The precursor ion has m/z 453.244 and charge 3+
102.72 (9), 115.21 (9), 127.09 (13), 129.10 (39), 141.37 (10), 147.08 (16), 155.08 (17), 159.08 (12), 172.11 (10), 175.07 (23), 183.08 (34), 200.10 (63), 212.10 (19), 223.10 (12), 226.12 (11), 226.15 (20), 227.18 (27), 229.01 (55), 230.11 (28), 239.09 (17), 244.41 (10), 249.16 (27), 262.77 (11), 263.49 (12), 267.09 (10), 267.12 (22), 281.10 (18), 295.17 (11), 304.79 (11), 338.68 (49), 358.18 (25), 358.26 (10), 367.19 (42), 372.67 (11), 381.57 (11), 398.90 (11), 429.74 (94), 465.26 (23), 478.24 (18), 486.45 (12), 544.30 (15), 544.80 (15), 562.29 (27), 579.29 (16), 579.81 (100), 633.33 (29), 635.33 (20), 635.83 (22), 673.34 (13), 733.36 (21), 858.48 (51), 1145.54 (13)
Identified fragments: [(562.29, "y6"), (633.33, "y7 +A"), (858.48, "y9 +PK"), (429.74, "y9(2+)"), (465.26, "y10(2+) +A"), (544.30, "y12(2+) +SA"), (579.81, "y13(2+) +A"), (200.10, "b2 +AQ"), (635.33, "y14-17(2+)"), (183.08, "b2-17"), (579.29, "b7-18"), (172.11, "a2"), (212.10, "internal ASA-18"), (230.11, "internal ASA"), (544.80, "y12(2+)+i"), (635.83, "y14-17(2+)+i")]
Leading candidate: AQASAAPKAGTATGR [0.90]
PTMs: none
Molecular formula: C55H96N20O20
Source protein: ATP synthase F(1) complex catalytic subunit beta, mitochondrial (Atp5f1b, P56480)
Observed mass: 1356.710 Da
Order not shown by the fragments: A1-Q2, S4-A5, P7-K8, G10-R15

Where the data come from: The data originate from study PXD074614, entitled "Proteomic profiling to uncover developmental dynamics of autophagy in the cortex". The sample under study is from Mus musculus. Protein cleavage by trypsin. The peptides were measured on Q Exactive.